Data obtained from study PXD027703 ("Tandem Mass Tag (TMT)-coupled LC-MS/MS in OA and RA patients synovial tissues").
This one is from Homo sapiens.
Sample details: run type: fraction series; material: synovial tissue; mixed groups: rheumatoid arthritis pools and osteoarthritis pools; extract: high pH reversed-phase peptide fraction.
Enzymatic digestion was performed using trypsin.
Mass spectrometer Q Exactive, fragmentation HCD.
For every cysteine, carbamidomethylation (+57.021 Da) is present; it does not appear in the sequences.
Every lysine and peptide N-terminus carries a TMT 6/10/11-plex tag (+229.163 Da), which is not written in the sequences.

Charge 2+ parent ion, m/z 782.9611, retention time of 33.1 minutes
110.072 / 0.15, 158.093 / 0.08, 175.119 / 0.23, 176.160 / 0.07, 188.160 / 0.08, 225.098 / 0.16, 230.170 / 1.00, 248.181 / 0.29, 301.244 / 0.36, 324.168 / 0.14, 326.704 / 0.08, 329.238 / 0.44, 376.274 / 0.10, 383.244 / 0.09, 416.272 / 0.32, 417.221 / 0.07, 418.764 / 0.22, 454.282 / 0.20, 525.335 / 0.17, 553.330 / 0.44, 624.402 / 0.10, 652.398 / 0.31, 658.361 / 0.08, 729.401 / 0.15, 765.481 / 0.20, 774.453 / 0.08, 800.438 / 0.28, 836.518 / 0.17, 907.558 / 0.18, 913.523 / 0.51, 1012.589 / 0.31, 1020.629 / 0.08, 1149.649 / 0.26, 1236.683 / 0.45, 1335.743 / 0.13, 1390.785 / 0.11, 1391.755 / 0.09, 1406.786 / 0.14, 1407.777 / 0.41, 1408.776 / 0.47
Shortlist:
1. VSHVLAALQAGNR, confident, 99%
Chemical formula: C65[13C]4H118N21[15N]O19 | Calculated mass: 1563.9048 Da | Share of listed intensity explained: 77% | Cleavages seen: 9 of 12 | Protein: Talin-1 (TLN1, Q9Y490) | Residues: 1961-1973 | Protein's organism: Homo sapiens | Order taken from the database: L8-Q9, A10-N12
Interpreted peaks:
110.072 / 0.15 imm(H), 158.093 / 0.08 y1-17, 175.119 / 0.23 y1, 176.160 / 0.07 unassigned, 188.160 / 0.08 unassigned, 225.098 / 0.16 internal SH, 230.170 / 1.00 tag ion, 248.181 / 0.29 unassigned, 301.244 / 0.36 a1, 324.168 / 0.14 internal SHV, 326.704 / 0.08 unassigned, 329.238 / 0.44 b1, 376.274 / 0.10 unassigned, 383.244 / 0.09 unassigned, 416.272 / 0.32 b2, 417.221 / 0.07 y4, 418.764 / 0.22 b6(2+), 454.282 / 0.20 b7(2+), 525.335 / 0.17 a3, 553.330 / 0.44 b3, 624.402 / 0.10 a4, 652.398 / 0.31 b4, 658.361 / 0.08 y6, 729.401 / 0.15 y7, 765.481 / 0.20 b5, 774.453 / 0.08 precursor-17(2+), 800.438 / 0.28 y8, 836.518 / 0.17 b6, 907.558 / 0.18 b7, 913.523 / 0.51 y9, 1012.589 / 0.31 y10, 1020.629 / 0.08 unassigned, 1149.649 / 0.26 y11, 1236.683 / 0.45 y12, 1335.743 / 0.13 unassigned, 1390.785 / 0.11 unassigned, 1391.755 / 0.09 unassigned, 1406.786 / 0.14 unassigned, 1407.777 / 0.41 unassigned, 1408.776 / 0.47 unassigned